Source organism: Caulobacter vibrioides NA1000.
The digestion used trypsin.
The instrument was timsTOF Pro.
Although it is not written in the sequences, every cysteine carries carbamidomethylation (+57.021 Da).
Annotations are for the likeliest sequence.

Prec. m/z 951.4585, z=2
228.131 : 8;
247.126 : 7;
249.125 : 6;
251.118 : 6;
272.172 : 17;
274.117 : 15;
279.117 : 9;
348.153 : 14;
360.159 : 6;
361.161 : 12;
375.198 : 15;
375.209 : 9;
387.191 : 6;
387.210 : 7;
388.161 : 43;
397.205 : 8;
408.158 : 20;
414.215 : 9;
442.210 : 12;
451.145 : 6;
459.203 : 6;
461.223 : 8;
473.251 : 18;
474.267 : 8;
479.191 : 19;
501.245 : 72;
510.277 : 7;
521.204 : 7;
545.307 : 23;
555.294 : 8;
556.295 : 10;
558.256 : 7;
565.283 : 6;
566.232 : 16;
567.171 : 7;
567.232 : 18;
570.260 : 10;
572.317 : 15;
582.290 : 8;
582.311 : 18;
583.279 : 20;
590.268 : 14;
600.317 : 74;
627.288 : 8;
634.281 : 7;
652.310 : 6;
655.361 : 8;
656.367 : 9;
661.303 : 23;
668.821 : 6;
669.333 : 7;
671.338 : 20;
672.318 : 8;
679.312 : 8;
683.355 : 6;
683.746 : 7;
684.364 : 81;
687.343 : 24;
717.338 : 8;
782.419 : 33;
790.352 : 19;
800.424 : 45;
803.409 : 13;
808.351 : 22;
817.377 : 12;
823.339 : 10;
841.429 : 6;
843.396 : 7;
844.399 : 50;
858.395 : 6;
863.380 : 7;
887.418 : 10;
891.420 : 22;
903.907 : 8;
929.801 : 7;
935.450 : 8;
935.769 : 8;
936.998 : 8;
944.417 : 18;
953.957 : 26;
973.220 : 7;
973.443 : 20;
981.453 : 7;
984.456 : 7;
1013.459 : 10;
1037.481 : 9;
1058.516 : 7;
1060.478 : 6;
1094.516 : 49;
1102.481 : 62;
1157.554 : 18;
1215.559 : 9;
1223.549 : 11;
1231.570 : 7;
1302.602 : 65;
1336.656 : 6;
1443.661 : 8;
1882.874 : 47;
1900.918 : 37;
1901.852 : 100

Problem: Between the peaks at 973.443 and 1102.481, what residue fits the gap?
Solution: That is a gap of 129.038, so it matches glutamate (E) (residue mass 129.043).

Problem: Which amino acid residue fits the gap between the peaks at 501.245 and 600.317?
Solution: Difference 99.072, in line with valine (V) (residue mass 99.068).

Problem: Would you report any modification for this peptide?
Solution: No, nothing to report.

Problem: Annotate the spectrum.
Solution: 272.172 -> y(2)+; 274.117 -> b(2)+; 387.191 -> y(3)+; 388.161 -> b(3)+; 414.215 -> WNL internal; 473.251 -> a(4)+; 501.245 -> b(4)+; 572.317 -> a(5)+; 582.311 -> b(5)-H2O+; 583.279 -> b(5)-NH3+; 600.317 -> b(5)+; 669.333 -> b(6)-H2O+; 684.364 -> y(6)+; 687.343 -> b(6)+; 782.419 -> b(7)-H2O+; 800.424 -> b(7)+; 844.399 -> y(7)+; 973.443 -> y(8)+; 1058.516 -> b(9)+; 1102.481 -> y(9)+; 1215.559 -> y(10)+; 1302.602 -> y(11)+

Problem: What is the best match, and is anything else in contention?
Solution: SWNLVSIEECPVTDPR - confident, 99%
Further peaks fit a co-eluting peptide: MFEASLEGFSEEAVAER, 2+, precursor 951.43. Ions: 279.117 -> b(2)+; 375.198 -> y(3)+; 408.158 -> b(3)+; 474.267 -> y(4)+; 545.307 -> y(5)+; 679.312 -> b(6)+; 808.351 -> b(7)+; 1094.516 -> y(10)+; 1223.549 -> y(11)+